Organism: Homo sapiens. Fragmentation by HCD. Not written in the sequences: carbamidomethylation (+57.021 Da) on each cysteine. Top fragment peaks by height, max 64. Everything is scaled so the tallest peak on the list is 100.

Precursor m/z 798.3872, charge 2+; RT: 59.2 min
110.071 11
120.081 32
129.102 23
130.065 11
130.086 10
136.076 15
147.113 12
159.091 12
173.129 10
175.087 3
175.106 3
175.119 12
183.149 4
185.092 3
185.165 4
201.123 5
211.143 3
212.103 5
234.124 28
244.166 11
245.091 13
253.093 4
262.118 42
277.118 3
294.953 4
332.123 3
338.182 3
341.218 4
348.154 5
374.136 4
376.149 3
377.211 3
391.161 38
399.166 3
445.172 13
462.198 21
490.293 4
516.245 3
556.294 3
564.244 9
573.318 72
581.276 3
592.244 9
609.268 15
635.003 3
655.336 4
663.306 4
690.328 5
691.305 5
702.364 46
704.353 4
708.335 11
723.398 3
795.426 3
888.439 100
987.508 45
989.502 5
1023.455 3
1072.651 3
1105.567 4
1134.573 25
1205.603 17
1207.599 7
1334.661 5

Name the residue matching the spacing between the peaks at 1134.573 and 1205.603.
With a residue mass of 71.037, alanine (A) matches the gap of 71.030.

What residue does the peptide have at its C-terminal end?
R (arginine).

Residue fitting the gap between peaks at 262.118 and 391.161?
A difference of 129.043 is observed; it matches glutamate (E), residue mass 129.043.

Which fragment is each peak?
175.119 = y1; 573.318 = y5; 702.364 = y6; 888.439 = y7; 987.508 = y8; 1134.573 = y9; 1205.603 = y10; 1334.661 = y11; 262.118 = b2; 391.161 = b3; 462.198 = b4; 609.268 = b5; 708.335 = b6; 1023.455 = b8; 556.294 = y5-17; 245.091 = b2-17; 374.136 = b3-17; 445.172 = b4-17; 592.244 = b5-17; 690.328 = b6-18; 691.305 = b6-17; 234.124 = a2; 581.276 = a5; 277.118 = internal FE; 348.154 = internal FEA; 120.081 = immonium F; 159.091 = immonium W

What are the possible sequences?
NFEAFVWEPAMVR
Match confidence: 99%

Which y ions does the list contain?
y1, y5, y6, y7, y8, y9, y10 and y11.

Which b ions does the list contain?
b2, b3, b4, b5, b6 and b8.